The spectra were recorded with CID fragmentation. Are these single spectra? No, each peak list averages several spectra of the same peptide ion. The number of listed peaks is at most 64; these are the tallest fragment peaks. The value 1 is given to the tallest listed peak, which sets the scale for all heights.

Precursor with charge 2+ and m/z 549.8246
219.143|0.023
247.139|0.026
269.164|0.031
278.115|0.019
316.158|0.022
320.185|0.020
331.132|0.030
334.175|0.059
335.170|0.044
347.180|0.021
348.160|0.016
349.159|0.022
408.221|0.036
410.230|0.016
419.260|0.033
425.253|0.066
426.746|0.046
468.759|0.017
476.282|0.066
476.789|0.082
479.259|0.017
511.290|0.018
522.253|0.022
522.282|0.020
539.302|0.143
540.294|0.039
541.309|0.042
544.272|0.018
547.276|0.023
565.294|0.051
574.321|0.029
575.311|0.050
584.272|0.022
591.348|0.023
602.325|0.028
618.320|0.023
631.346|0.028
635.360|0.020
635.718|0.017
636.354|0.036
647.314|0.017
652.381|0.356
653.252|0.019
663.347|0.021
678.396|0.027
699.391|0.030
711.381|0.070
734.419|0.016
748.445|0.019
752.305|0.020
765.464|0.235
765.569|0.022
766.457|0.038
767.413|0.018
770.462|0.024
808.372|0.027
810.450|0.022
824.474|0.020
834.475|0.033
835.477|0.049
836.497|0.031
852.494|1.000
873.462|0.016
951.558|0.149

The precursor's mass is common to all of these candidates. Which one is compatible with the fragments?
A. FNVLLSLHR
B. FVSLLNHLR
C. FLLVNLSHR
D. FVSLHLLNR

Option B.

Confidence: very strong, 99%
Fragment annotation: y3 (425.253) | y4 (539.302) | y5 (652.381) | y6 (765.464) | y7 (852.494) | y7^2 (426.746) | y8 (951.558) | y8^2 (476.282) | b2 (247.139) | b3 (334.175) | y3-NH3 (408.221) | y4-NH3 (522.282) | y5-NH3 (635.360) | y6-NH3 (748.445) | y7-H2O (834.475) | y7-NH3 (835.477) | b3-H2O (316.158) | a2 (219.143) | p-NH3^2 (541.309) | y6 13C (766.457)